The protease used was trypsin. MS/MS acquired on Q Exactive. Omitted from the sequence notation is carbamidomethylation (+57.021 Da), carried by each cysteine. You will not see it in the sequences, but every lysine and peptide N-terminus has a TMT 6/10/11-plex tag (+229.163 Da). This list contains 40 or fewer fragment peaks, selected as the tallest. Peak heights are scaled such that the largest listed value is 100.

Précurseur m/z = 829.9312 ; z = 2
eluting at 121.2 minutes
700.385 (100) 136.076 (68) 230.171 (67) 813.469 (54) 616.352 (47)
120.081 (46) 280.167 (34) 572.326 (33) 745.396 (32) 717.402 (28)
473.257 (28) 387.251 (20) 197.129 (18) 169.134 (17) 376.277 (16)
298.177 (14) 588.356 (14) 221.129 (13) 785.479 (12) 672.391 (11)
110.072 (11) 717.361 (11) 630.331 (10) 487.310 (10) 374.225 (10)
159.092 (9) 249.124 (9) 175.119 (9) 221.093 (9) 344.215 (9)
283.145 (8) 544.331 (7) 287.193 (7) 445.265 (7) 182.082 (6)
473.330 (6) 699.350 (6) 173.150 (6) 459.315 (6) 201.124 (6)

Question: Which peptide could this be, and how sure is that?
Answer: NEVQIPVTFYGY
How sure: 99%

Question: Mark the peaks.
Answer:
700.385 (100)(b4) 136.076 (68)(immonium Y) 230.171 (67)(intact tag) 813.469 (54)(b5) 616.352 (47)(?)
120.081 (46)(immonium F) 280.167 (34)(int(PVT-H2O)) 572.326 (33)(b3) 745.396 (32)(?) 717.402 (28)(?)
473.257 (28)(b2) 387.251 (20)(?) 197.129 (18)(int(PV)) 169.134 (17)(int(PV-CO)) 376.277 (16)(?)
298.177 (14)(int(PVT)) 588.356 (14)(?) 221.129 (13)(int(TF-CO)) 785.479 (12)(a5) 672.391 (11)(a4)
110.072 (11)(?) 717.361 (11)(?) 630.331 (10)(?) 487.310 (10)(?) 374.225 (10)(?)
159.092 (9)(?) 249.124 (9)(int(TF)) 175.119 (9)(?) 221.093 (9)(y2-H2O) 344.215 (9)(b1)
283.145 (8)(?) 544.331 (7)(a3) 287.193 (7)(?) 445.265 (7)(a2) 182.082 (6)(y1)
473.330 (6)(?) 699.350 (6)(?) 173.150 (6)(?) 459.315 (6)(?) 201.124 (6)(int(VT))